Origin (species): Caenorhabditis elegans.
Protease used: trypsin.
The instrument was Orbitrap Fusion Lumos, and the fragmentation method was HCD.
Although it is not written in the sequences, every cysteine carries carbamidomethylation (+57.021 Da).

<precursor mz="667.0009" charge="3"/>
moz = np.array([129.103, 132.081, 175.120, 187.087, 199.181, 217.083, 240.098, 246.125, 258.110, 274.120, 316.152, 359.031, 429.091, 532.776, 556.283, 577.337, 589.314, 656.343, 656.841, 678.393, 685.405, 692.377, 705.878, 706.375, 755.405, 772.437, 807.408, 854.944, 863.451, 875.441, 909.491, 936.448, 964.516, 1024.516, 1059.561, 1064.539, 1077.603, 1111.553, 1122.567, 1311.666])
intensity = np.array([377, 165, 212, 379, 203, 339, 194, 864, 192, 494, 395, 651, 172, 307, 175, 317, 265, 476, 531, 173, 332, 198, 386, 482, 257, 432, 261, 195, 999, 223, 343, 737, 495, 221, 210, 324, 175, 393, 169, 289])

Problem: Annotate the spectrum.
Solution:
175.120  y1
685.405  y7
772.437  y8
909.491  y9
1024.516  y10
1111.553  y11
556.283  y11²⁺
1311.666  y13
656.343  y13²⁺
705.878  y14²⁺
755.405  y15²⁺
863.451  y17²⁺
274.120  b2
854.944  y17-NH3²⁺
246.125  a2
217.083  int(SE)
316.152  int(SEV)
656.841  y13²⁺ M+1
706.375  y14²⁺ M+1

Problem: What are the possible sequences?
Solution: SWSEVVSLSDHSGPVTGVR
Probability correct: 99%

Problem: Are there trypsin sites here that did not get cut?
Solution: None present.

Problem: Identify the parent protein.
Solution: Pre-mRNA-processing factor 19 (prp-19, Q10051), residues 452 to 470.

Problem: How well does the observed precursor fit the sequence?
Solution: The calculated value is m/z 667.0008, and the resulting error is +0.1 ppm.